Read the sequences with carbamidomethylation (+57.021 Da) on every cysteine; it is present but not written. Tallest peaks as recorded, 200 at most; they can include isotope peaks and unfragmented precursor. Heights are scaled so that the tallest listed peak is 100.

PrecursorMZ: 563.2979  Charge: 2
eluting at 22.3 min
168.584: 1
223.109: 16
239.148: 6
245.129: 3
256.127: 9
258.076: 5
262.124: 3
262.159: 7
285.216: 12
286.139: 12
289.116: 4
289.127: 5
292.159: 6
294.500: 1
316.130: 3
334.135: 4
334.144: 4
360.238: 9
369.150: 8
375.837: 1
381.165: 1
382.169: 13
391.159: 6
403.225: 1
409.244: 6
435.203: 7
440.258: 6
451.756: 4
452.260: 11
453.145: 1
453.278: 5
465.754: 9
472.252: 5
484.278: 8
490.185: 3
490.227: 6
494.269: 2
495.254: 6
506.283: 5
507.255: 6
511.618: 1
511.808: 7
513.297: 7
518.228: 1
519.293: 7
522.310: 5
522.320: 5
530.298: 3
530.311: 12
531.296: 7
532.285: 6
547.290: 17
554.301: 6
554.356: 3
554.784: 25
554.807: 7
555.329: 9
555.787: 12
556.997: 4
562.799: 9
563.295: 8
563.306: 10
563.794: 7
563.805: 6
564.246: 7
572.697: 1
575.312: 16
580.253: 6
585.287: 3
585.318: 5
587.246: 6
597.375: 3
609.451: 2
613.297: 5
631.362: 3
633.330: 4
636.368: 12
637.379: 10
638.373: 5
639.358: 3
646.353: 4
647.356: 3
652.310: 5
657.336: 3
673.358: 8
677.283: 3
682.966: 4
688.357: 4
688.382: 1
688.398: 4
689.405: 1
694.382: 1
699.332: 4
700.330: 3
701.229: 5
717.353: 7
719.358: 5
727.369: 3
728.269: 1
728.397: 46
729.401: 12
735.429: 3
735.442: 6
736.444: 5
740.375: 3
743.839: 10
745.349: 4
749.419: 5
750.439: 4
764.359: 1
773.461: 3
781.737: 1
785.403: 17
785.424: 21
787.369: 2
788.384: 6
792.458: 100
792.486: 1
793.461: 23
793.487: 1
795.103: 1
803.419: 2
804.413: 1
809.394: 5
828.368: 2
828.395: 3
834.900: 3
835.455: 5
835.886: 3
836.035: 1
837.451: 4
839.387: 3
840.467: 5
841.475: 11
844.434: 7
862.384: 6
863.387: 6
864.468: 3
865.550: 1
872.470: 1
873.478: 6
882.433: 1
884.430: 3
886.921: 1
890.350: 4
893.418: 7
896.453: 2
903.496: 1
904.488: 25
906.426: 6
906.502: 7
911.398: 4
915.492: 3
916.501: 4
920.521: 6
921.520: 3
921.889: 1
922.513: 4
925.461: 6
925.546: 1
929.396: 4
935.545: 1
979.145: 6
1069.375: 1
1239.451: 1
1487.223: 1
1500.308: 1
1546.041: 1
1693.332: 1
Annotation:
409.24  y3 +YVK
522.32  y4 +L
636.37  y5 +N
735.44  y6 +V
792.46  y7 +G
920.52  y8 +Q
334.14  b2 +[+42.0106]-YQ
391.16  b3 +G
490.23  b4 +V
717.35  b6 +NL
903.50  y8-NH3
316.13  b2-H2O
587.25  b5-NH3
863.39  b7-NH3
554.30  p-H2O²⁺
554.78  p-NH3²⁺
563.30  p²⁺
554.81  p-H2O²⁺ M+1
563.79  p²⁺ M+1
736.44  y6 M+1
793.46  y7 M+1
921.52  y8 M+1
Interpretation: [+42.0106]-YQGVNLYVK (confidence 90%)
Molecular formula: C53H80N12O15
Theoretical neutral mass: 1124.5866 Da
Precursor error: -4.8 ppm
Share of listed intensity explained: 25%
Cleavages seen: 6 of 8
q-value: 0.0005
Precursor neutral mass: 1124.581 Da

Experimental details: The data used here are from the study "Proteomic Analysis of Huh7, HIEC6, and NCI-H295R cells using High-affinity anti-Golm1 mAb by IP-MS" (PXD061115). Sample organism: Homo sapiens. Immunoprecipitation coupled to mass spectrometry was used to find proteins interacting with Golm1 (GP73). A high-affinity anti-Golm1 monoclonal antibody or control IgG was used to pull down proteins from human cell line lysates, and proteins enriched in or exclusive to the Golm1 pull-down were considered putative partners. Recorded for this sample: strain: HIEC-6; treatment: control IgG pull-down; extract: immunoprecipitation. The peptides result from digestion with trypsin. Instrument for these spectra: Bruker Daltonics timsTOF series.